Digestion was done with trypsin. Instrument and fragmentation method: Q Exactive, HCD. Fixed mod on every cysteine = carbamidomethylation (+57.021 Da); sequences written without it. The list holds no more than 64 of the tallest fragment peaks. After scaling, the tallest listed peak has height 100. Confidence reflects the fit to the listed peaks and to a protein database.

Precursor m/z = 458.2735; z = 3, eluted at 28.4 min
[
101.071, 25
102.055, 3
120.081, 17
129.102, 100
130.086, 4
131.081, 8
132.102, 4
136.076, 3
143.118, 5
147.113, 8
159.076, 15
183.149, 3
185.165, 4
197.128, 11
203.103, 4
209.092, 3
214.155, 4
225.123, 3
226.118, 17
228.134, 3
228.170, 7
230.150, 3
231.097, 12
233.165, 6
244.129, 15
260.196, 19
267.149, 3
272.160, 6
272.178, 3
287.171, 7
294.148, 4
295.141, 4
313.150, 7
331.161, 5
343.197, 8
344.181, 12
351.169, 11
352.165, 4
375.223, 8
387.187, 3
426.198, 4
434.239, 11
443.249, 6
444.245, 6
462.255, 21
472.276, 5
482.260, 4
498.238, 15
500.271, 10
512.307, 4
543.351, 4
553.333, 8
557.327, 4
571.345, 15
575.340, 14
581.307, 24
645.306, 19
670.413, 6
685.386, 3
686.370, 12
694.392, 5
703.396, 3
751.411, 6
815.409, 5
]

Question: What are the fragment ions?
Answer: 101.071 is Q immonium; 102.055 is E immonium; 132.102 is y1+; 228.170 is b2+; 260.196 is y2+; 313.150 is int. SDK-H2O; 331.161 is int. SDK; 343.197 is y6-H2O++; 344.181 is int. TEL; 375.223 is y3+; 443.249 is int. TELV; 444.245 is y4-H2O+; 462.255 is y4+; 472.276 is int. KTEL; 543.351 is a5+; 553.333 is b5-H2O+; 557.327 is y5-H2O+; 571.345 is b5+; 575.340 is y5+; 670.413 is b6+; 685.386 is y6-H2O+; 686.370 is y6-NH3+; 703.396 is y6+

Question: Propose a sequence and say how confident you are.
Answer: VKTELVQLSDKL
Certainty: 99%
Further peaks fit a co-eluting peptide: TGIFFGM[Oxidation]K (2+), giving 147.113 is y1+; 159.076 is b2+; 272.160 is b3+; 294.148 is y2+; 351.169 is y3+; 498.238 is y4+; 645.306 is y5+; 815.409 is y7+